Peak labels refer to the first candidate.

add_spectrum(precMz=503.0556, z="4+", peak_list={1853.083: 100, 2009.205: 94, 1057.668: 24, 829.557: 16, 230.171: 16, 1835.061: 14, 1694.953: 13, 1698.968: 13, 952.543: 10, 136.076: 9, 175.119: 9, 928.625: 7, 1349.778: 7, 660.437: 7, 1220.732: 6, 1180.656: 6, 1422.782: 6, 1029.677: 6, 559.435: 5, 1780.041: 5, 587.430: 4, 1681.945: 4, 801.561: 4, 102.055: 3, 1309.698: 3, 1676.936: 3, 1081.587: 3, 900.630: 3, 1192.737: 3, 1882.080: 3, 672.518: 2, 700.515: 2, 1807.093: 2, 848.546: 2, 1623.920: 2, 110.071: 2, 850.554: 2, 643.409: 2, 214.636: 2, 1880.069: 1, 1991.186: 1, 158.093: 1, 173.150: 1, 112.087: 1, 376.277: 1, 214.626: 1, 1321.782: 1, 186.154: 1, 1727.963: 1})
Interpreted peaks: 175.119 (y1), 660.437 (y3), 952.543 (y5), 1081.587 (y6), 1180.656 (y7), 1309.698 (y8), 1422.782 (y9), 587.430 (b1), 700.515 (b2), 829.557 (b3), 928.625 (b4), 1057.668 (b5), 1220.732 (b6), 1349.778 (b7), 158.093 (y1-17), 643.409 (y3-17), 559.435 (a1), 672.518 (a2), 801.561 (a3), 900.630 (a4), 1029.677 (a5), 1192.737 (a6), 1321.782 (a7), 2009.205 (precursor), 102.055 (imm(E)), 112.087 (imm(R-17)), 136.076 (imm(Y)), 230.171 (intact tag)
What it could be:
* [TMT6plex]-K[TMT6plex]LEVEYEQK[TMT6plex]R [99%]
PTMs: a TMT 6/10/11-plex tag on the N-terminus, a TMT 6/10/11-plex tag on K1 and a TMT 6/10/11-plex tag on K9
Error: +0.4 ppm
Bond coverage: 8 of 9
Species: Homo sapiens
Precursor neutral mass: 2008.193 Da

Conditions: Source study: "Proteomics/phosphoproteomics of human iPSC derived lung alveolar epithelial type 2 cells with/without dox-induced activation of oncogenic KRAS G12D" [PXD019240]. Organism: Homo sapiens. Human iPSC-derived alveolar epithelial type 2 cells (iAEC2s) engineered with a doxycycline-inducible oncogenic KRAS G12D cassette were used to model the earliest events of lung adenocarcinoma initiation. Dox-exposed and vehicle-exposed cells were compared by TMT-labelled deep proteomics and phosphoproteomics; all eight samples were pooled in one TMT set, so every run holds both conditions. Conditions of this sample: strain: iPSC line with NKX2-1 GFP and SFTPC tdTomato reporters; material: iPSC-derived alveolar epithelial type 2 cells; genotype: doxycycline-inducible KRAS G12D in AAVS1; extract: whole proteome; tmt mix: doxycycline vs vehicle. The peptides result from digestion with trypsin. The mass spectrometer was Q Exactive HF-X. Fragments with a clear isotope pattern were recalculated as singly charged ions.